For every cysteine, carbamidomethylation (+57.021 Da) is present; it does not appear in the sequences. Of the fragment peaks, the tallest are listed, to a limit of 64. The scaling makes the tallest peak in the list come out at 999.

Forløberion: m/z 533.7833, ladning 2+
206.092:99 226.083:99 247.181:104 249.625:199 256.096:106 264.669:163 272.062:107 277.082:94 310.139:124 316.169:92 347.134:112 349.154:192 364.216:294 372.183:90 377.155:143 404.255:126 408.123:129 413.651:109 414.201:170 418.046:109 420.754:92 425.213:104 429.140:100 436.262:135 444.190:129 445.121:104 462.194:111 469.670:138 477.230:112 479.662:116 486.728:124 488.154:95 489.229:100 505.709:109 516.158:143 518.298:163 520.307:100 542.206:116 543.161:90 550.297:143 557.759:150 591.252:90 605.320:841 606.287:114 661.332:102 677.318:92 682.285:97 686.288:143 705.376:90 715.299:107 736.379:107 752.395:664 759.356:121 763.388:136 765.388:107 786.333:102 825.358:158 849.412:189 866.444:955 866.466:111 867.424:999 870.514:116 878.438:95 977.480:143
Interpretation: TVNFSNSAVK 99%
Elemental formula: C46H75N13O16 | Precursor error: +6.2 ppm | Matched intensity: 30% | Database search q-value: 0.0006
Ions assigned:
349.154 → int. NFS
404.255 → y4
425.213 → y8-NH3^2+
518.298 → y5
605.320 → y6
752.395 → y7
849.412 → y8-NH3
866.444 → y8

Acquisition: Species of origin: Caulobacter vibrioides NA1000. The sample: strain: NA1000; material: whole cells. The peptides result from digestion with trypsin. The experiment used timsTOF Pro as its mass spectrometer.